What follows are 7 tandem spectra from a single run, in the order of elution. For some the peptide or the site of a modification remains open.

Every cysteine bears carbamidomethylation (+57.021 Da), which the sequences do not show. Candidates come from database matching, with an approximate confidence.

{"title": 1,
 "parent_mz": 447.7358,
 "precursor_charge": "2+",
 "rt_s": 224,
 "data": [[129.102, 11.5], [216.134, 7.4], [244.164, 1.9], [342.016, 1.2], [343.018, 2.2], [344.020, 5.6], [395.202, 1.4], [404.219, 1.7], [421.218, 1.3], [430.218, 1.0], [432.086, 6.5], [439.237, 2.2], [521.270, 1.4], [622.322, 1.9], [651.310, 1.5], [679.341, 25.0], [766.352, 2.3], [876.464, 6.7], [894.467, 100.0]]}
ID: SKGTYNPK
Estimated confidence: 0.99
Theoretical neutral mass: 893.4607 Da
Precursor mass error: -4.1 ppm
Bond coverage: 5 of 7
Neutral mass: 893.457 Da
Explained peaks: 894.467 (p); 679.341 (y(6)); 129.102 (y(1)-H2O); 216.134 (b(2)); 622.322 (y(5)); 244.164 (y(2)); 404.219 (y(7)^2+); 651.310 (b(6)); 521.270 (y(4))

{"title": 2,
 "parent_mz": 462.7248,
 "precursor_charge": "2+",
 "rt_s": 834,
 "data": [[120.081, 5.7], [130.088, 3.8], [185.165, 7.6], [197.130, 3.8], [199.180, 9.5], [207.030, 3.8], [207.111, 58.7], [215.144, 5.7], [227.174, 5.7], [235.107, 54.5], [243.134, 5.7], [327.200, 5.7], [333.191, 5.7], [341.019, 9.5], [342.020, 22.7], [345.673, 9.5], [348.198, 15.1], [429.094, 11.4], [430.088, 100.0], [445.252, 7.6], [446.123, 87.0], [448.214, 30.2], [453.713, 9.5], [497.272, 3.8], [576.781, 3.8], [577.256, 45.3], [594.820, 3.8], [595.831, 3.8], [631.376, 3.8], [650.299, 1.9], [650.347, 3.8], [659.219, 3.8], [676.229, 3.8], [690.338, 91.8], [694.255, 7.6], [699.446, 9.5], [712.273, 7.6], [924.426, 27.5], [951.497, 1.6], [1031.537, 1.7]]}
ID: SFLEDASR
Estimated confidence: 0.98
Theoretical neutral mass: 923.4349 Da
Precursor mass error: +0.2 ppm
Bond coverage: 4 of 7
Neutral mass: 923.435 Da
Explained peaks: 690.338 (y(6)); 207.111 (a(2)); 235.107 (b(2)); 577.256 (y(5)); 448.214 (y(4)); 345.673 (y(6)^2+); 120.081 (Imm-F); 243.134 (int LE); 333.191 (y(3))

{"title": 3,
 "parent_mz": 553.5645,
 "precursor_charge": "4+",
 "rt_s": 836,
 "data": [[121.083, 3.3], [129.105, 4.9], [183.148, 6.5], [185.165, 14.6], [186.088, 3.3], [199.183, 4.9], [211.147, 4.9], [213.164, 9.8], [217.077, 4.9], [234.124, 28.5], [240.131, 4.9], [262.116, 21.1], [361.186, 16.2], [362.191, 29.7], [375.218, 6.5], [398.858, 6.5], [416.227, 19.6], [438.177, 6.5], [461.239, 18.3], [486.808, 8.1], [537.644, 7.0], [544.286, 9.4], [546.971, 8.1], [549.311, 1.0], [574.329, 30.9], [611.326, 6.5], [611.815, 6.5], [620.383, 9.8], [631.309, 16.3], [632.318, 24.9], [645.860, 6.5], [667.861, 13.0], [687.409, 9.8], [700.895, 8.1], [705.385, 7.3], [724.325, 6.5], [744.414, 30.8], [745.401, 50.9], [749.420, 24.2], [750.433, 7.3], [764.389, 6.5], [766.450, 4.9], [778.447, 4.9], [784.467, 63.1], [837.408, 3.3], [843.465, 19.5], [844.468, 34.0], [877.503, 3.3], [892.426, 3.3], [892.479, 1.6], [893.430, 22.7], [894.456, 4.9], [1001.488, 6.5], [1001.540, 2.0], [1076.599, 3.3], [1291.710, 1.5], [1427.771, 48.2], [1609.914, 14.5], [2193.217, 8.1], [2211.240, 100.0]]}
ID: VPRPVAEKLNADHPLLTGQR
Estimated confidence: 0.90
Theoretical neutral mass: 2210.2284 Da
Precursor mass error: +0.2 ppm
Bond coverage: 9 of 19
Neutral mass: 2210.229 Da
Explained peaks: 2211.240 (p); 784.467 (y(7)); 1427.771 (b(13)); 574.329 (y(5)); 749.420 (b(7)); 461.239 (y(4)); 667.861 (y(12)^2+); 620.383 (b(6)); 687.409 (y(6)); 486.808 (b(9)-H2O^2+); 705.385 (b(13)-H2O^2+); 375.218 (b(7)^2+); 611.326 (y(11)^2+); 645.860 (b(12)^2+); 766.450 (y(7)-H2O); 549.311 (p-NH3^4+)

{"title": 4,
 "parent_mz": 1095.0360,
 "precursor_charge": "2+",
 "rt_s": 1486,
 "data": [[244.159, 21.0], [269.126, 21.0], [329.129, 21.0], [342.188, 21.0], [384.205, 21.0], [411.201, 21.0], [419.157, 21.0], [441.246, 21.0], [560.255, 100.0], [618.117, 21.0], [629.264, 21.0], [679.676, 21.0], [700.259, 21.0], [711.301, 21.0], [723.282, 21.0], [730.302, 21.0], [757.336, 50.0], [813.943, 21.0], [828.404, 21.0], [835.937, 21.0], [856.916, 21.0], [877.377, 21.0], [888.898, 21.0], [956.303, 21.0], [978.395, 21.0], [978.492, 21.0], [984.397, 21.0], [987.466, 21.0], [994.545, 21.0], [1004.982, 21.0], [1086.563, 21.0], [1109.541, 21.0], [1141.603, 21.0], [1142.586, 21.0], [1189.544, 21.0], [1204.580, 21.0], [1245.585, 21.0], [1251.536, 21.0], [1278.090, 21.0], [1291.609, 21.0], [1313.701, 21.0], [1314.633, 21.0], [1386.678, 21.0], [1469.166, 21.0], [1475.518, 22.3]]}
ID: MSNNISQTTAFISDINHAPK
Estimated confidence: 0.60
Other candidates: something unlisted (prob. 0.40)
Neutral mass: 2188.057 Da
Explained peaks: 560.255 (b(5)); 757.336 (b(7)-H2O); 629.264 (b(6)-H2O); 994.545 (y(9)); 1141.603 (y(10)); 1291.609 (b(12)-NH3); 1313.701 (y(12))

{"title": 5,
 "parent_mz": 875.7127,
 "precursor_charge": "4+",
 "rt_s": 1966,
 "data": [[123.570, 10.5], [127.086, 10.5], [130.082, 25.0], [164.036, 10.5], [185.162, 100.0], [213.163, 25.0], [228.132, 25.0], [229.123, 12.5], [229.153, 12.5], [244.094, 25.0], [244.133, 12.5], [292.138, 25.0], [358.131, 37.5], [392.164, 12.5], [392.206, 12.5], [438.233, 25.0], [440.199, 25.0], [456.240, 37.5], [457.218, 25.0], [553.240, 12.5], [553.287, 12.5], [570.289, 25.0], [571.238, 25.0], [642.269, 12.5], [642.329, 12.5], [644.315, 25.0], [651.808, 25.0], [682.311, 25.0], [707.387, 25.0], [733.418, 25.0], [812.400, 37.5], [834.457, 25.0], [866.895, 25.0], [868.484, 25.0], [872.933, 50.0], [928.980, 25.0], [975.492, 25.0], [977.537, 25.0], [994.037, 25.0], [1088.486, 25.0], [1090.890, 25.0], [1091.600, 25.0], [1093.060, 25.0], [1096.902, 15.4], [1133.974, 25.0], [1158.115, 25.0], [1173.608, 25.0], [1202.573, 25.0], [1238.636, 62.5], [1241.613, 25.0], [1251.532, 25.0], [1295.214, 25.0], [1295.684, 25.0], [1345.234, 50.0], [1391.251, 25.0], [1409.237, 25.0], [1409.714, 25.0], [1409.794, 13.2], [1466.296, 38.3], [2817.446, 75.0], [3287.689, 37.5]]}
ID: LVDQNIEVLYQSLKLPDQETTGFDKIDHLK
Estimated confidence: 0.90
Theoretical neutral mass: 3498.8246 Da
Precursor mass error: -0.8 ppm
Bond coverage: 10 of 29
Neutral mass: 3498.822 Da
Explained peaks: 185.162 (a(2)); 2817.446 (y(24)); 1238.636 (y(21)^2+); 456.240 (b(4)); 812.400 (b(7)); 3287.689 (y(28)); 213.163 (b(2)); 438.233 (b(4)-H2O); 570.289 (b(5)); 571.238 (int PDQET); 868.484 (y(7)); 928.980 (y(16)^2+); 977.537 (y(25)^3+); 1093.060 (y(19)^2+); 1173.608 (y(10)); 1409.237 (y(24)^2+)

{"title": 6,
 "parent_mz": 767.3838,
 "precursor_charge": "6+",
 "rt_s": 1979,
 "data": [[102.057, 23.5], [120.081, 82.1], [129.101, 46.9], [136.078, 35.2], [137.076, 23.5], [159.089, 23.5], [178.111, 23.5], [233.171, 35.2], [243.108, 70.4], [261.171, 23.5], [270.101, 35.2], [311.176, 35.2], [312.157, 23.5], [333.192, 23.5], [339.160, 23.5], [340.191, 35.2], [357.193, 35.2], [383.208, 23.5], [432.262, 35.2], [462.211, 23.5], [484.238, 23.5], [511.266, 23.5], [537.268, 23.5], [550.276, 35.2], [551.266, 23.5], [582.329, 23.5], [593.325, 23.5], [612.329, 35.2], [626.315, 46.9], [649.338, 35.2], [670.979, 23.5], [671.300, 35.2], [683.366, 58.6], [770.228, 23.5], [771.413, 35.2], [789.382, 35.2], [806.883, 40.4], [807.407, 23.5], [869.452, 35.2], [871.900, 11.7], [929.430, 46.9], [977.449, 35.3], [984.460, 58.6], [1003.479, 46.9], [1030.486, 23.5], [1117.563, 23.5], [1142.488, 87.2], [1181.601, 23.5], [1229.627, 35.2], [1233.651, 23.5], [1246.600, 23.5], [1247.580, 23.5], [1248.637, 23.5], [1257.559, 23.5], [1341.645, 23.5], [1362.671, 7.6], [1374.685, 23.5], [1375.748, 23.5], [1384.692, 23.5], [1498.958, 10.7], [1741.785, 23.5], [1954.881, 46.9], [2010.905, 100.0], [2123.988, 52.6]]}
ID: QNIPDVKDAYVDLYNKPEILFLGPDEGTAHYVDWATQHAR
Estimated confidence: 0.90
Theoretical neutral mass: 4598.2506 Da
Precursor mass error: +1.8 ppm
Bond coverage: 14 of 39
Neutral mass: 4598.259 Da
Explained peaks: 2010.905 (y(18)); 120.081 (Imm-F); 243.108 (b(2)); 683.366 (y(6)); 984.460 (y(8)); 2123.988 (y(19)); 626.315 (b(16)^3+); 806.883 (y(14)^2+); 977.449 (y(17)^2+); 136.078 (Imm-Y); 612.329 (y(5)); 649.338 (b(6)-H2O); 869.452 (y(7)); 1229.627 (b(21)-H2O^2+); 312.157 (int PDV); 159.089 (Imm-W); 339.160 (b(3)-NH3); 383.208 (y(3)); 511.266 (y(4)); 670.979 (y(18)^3+); 1246.600 (y(10)); 1341.645 (b(12)-NH3); 1741.785 (y(15))

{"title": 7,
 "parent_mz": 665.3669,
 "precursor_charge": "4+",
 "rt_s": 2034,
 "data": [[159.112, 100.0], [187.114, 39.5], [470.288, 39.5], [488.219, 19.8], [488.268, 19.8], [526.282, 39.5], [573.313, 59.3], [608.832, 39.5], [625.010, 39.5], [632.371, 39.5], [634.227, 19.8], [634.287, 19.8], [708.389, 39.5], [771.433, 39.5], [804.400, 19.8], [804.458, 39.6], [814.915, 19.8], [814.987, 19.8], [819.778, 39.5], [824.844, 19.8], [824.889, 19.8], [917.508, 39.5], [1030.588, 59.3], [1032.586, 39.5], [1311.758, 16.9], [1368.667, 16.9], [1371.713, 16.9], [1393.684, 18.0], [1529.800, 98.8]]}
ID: SVNFIKDLLVNAQANAEAKGLEVSK
Estimated confidence: 0.90
Theoretical neutral mass: 2657.4388 Da
Precursor mass error: -0.1 ppm
Bond coverage: 7 of 24
Neutral mass: 2657.438 Da
Explained peaks: 159.112 (a(2)); 1529.800 (y(15)); 573.313 (y(11)^2+); 1030.588 (b(9)); 608.832 (y(12)^2+); 632.371 (y(6)); 708.389 (y(14)^2+); 917.508 (b(8))

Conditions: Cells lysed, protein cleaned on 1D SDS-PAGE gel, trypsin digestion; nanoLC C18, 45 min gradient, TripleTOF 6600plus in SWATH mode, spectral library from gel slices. Recorded for this sample: organism: Schwanniomyces etchellsii; strain: CECT 11406; material: yeast cells. Cleaved with trypsin. The mass spectrometer was TripleTOF 6600+.